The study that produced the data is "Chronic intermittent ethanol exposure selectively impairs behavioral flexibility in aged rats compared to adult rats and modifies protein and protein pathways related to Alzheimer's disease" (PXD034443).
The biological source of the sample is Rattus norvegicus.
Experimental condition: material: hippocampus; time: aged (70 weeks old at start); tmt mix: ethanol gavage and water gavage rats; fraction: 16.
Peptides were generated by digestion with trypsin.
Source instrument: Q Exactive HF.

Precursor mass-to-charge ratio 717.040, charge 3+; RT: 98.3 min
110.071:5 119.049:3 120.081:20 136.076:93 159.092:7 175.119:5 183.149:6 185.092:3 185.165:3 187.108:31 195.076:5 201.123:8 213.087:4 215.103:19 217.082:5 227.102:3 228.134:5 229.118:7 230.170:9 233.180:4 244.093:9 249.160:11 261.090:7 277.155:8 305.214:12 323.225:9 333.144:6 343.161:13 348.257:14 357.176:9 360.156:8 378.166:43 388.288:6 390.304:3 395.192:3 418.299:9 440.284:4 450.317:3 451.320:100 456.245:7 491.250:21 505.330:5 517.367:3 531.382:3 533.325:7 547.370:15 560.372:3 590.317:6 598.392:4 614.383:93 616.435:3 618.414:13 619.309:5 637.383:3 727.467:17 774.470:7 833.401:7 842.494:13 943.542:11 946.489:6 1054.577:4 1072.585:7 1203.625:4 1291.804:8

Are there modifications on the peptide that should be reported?
Yes. Modification list: a TMTpro tag on K15.

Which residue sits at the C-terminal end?
K, that is, lysine.

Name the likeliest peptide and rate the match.
DVYIVQDLMETDLYK(tmtpro) (firm, 99%)

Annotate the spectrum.
451.320 is y1, 614.383 is y2, 136.076 is immonium Y, 378.166 is b3, 187.108 is a2, 491.250 is b4, 215.103 is b2, 727.467 is y3, 343.161 is int VQD, 842.494 is y4, 305.214 is tag ion, 943.542 is y5, 249.160 is int YI-CO, 244.093 is int QD, 357.176 is int QDL, 201.123 is int DL-CO, 360.156 is b3-H2O, 277.155 is int YI, 456.245 is int IVQD, 229.118 is int DL, 1072.585 is y6, 261.090 is int ME, 833.401 is b7, 590.317 is b5, 946.489 is b8, 217.082 is int TD, 228.134 is int VQ, 1054.577 is y6-H2O, 1203.625 is y7